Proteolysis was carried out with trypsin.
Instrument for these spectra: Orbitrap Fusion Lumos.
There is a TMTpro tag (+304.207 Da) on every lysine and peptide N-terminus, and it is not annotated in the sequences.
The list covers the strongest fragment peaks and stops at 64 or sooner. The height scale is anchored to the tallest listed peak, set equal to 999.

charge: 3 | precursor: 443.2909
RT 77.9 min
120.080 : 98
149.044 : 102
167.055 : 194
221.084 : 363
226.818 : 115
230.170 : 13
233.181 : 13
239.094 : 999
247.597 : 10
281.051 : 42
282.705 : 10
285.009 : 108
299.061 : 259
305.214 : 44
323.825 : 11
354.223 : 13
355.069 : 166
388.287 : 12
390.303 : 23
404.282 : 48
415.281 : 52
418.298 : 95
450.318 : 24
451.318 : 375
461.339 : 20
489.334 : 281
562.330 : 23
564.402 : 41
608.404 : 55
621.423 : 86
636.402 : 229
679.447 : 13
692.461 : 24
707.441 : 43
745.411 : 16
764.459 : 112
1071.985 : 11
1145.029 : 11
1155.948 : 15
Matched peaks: 451.318 -> y1; 564.402 -> y2; 282.705 -> y2 2+; 621.423 -> y3; 692.461 -> y4; 418.298 -> b1; 489.334 -> b2; 636.402 -> b3; 707.441 -> b4; 764.459 -> b5; 390.303 -> a1; 461.339 -> a2; 608.404 -> a3; 679.447 -> a4; 120.080 -> imm(F); 305.214 -> tag ion
Ranking:
#1 LAFAGLK (0.80)
#2 LAFAGIK (0.20)